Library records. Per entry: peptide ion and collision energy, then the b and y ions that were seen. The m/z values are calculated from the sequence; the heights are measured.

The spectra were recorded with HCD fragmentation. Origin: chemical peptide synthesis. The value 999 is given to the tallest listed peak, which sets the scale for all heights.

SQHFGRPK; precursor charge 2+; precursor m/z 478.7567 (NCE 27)
147.11   10 = y1
216.10   170 = b2
244.17   70 = y2
353.16   210 = b3
357.18   20 = b6²⁺
371.21   999 = y6²⁺
400.27   10 = y3
405.70   20 = b7²⁺
435.24   20 = y7²⁺
457.29   240 = y4
500.23   70 = b4
604.36   450 = y5
713.35   70 = b6
741.42   460 = y6

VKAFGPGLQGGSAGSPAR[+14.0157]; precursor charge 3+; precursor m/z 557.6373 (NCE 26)
179.12   40 = y3²⁺
189.13   30 = y1
222.63   30 = y4²⁺
228.17   100 = b2
286.66   20 = y6²⁺
299.21   30 = b3
329.19   10 = b7²⁺
330.18   40 = y7²⁺
357.22   260 = y3
358.69   10 = y8²⁺
385.73   50 = b8²⁺
387.20   20 = y9²⁺
444.26   170 = y4
446.28   70 = b4
449.76   80 = b9²⁺
451.23   100 = y10²⁺
478.27   30 = b10²⁺
501.28   999 = y5
503.30   60 = b5
506.78   40 = b11²⁺
507.77   20 = y11²⁺
550.30   70 = b12²⁺
572.32   420 = y6
584.81   170 = y13²⁺
585.82   50 = b13²⁺
613.32   230 = y14²⁺
614.33   40 = b14²⁺
657.37   110 = b7
659.35   200 = y7
686.85   40 = y15²⁺
716.37   180 = y8
722.37   60 = y16²⁺
770.46   250 = b8
773.39   629 = y9
786.42   60 = y17²⁺
898.51   110 = b9
901.45   70 = y10
955.54   40 = b10
1012.56   50 = b11
1071.55   10 = y12
1099.59   40 = b12

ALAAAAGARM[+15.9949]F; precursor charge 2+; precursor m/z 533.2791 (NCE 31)
166.09   30 = y1
185.13   989 = b2
256.17   999 = b3
313.12   40 = y2
327.20   430 = b4
334.66   40 = y6²⁺
370.18   80 = y7²⁺
398.24   290 = b5
405.70   20 = y8²⁺
441.22   20 = y9²⁺
469.22   60 = y3
526.30   20 = b7
540.26   130 = y4
597.28   929 = y5
668.32   959 = y6
739.36   899 = y7
753.44   50 = b9
810.39   609 = y8
881.43   669 = y9

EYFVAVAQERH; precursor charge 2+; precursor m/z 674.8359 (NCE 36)
156.08   410 = y1
293.11   999 = b2
312.18   170 = y2
320.66   30 = y5²⁺
405.71   40 = y7²⁺
440.18   240 = b3
441.22   40 = y3
539.25   30 = b4
569.28   180 = y4
610.29   20 = b5
640.32   599 = y5
739.38   460 = y6
810.42   969 = y7
909.49   410 = y8
1056.56   160 = y9

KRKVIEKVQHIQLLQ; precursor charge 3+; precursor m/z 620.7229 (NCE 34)
147.08   999 = y1
260.16   210 = y2
285.20   30 = b2
313.23   30 = b5²⁺
377.75   40 = b6²⁺
441.80   50 = b7²⁺
512.37   30 = b4
555.36   50 = b9²⁺
623.89   509 = b10²⁺
625.45   50 = b5
680.43   679 = b11²⁺
744.46   879 = b12²⁺
754.49   100 = b6
801.00   729 = b13²⁺
857.55   260 = b14²⁺
882.59   30 = b7
981.66   40 = b8
1109.72   70 = b9
1246.77   40 = b10

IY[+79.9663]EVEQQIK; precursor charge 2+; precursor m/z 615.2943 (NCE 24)
147.11   290 = y1
260.20   160 = y2
357.12   969 = b2
388.26   100 = y3
486.16   629 = b3
516.31   260 = y4
558.75   30 = y8²⁺
585.23   400 = b4
645.36   679 = y5
714.27   190 = b5
744.43   440 = y6
842.33   80 = b6
873.47   999 = y7
970.39   180 = b7
1083.48   170 = b8
1116.50   709 = y8

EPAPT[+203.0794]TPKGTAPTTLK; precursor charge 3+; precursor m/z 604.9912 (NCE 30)
147.11   350 = y1
227.10   60 = b2
260.20   290 = y2
280.18   60 = y5²⁺
361.24   200 = y3
458.78   80 = y9²⁺
462.29   20 = y4
507.30   220 = y10²⁺
557.83   300 = y11²⁺
559.34   440 = y5
630.38   140 = y6
676.34   20 = b12²⁺
709.89   20 = y12²⁺
731.43   30 = y7
758.42   160 = y13²⁺
788.45   460 = y8
793.94   20 = y14²⁺
916.55   50 = y9
1013.60   999 = y10
1114.65   170 = y11

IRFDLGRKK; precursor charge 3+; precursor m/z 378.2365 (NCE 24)
147.11   66 = y1
244.67   33 = y4²⁺
266.65   33 = b4²⁺
270.19   22 = b2
301.21   999 = y5²⁺
429.75   33 = b7²⁺
432.26   22 = y7²⁺
488.33   154 = y4
493.80   351 = b8²⁺
510.31   33 = y8²⁺
532.29   944 = b4
601.41   22 = y5

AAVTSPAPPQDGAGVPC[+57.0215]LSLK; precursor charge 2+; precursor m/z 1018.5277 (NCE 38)
143.08   70 = b2
147.11   110 = y1
242.15   100 = b3
260.20   80 = y2
343.20   70 = b4
347.23   160 = y3
430.23   60 = b5
460.31   110 = y4
598.32   20 = b7
620.34   50 = y5
671.35   120 = y13²⁺
717.40   999 = y6
719.87   609 = y14²⁺
816.46   40 = y7
873.49   120 = y8
944.52   30 = y9
1001.54   170 = y10
1092.53   40 = b12
1116.57   100 = y11
1244.63   30 = y12
1341.68   80 = y13
1438.74   150 = y14

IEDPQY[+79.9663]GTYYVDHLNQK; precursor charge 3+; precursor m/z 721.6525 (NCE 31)
147.11   130 = y1
243.13   400 = b2
320.18   40 = y5²⁺
358.16   200 = b3
377.70   30 = y6²⁺
389.21   170 = y3
502.30   110 = y4
508.76   50 = y8²⁺
590.29   50 = y9²⁺
639.36   280 = y5
754.38   340 = y6
790.84   170 = y12²⁺
853.45   250 = y7
903.40   999 = y14²⁺
960.91   260 = y15²⁺
1016.52   260 = y8
1179.58   120 = y9
1280.63   40 = y10
1337.65   120 = y11
1580.68   40 = y12

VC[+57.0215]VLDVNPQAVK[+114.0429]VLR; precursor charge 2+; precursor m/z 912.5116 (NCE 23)
175.12   90 = y1
260.11   220 = b2
288.20   60 = y2
359.17   330 = b3
387.27   70 = y3
472.26   110 = b4
587.29   320 = b5
629.41   140 = y4
686.35   320 = b6
728.48   70 = y5
733.43   70 = y12²⁺
782.96   160 = y13²⁺
799.51   60 = y6
800.40   290 = b7
862.98   40 = y14²⁺
927.57   30 = y7
1024.63   999 = y8
1096.55   50 = b10
1138.67   789 = y9
1195.61   70 = b11
1237.74   230 = y10
1352.76   320 = y11
1437.75   50 = b12
1465.85   230 = y12
1536.82   40 = b13
1564.92   80 = y13
1649.90   30 = b14

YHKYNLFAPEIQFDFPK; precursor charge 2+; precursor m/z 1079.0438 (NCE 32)
147.11   190 = y1
244.17   599 = y2
301.13   999 = b2
391.23   280 = y3
429.22   300 = b3
506.26   80 = y4
592.29   250 = b4
653.33   210 = y5
706.33   200 = b5
781.39   160 = y6
819.41   220 = b6
894.47   150 = y7
928.98   160 = y15²⁺
957.46   60 = b15²⁺
966.48   240 = b7
997.51   140 = y16²⁺
1037.52   430 = b8
1120.57   859 = y9
1191.60   430 = y10
1263.62   40 = b10
1338.67   390 = y11
1376.70   50 = b11
1451.76   130 = y12
1565.80   200 = y13
1728.86   220 = y14
1913.92   50 = b15